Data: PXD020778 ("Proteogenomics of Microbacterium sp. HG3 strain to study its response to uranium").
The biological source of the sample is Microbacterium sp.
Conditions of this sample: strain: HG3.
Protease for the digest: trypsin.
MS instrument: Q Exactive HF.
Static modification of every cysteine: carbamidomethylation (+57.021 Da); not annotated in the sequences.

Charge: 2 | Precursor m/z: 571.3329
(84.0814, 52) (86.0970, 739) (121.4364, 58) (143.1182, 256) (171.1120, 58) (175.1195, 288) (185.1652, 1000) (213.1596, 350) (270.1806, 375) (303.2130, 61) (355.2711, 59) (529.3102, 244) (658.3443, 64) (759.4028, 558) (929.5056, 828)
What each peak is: 175.1195: y1 +R, 303.2130: y2 +K, 529.3102: y4 +PE, 658.3443: y5 +E, 759.4028: y6 +T, 929.5056: y8 +GI, 213.1596: b2 +LV, 270.1806: b3 +G, 185.1652: a2, 143.1182: int(GI-CO), 171.1120: int(GI), 84.0814: imm(K-NH3), 86.0970: imm(L/I)
Shortlist:
1. LVGITEPEKR (99%)
Calculated mass: 1140.6503 Da
Precursor mass error: +0.9 ppm
Share of listed intensity explained: 98%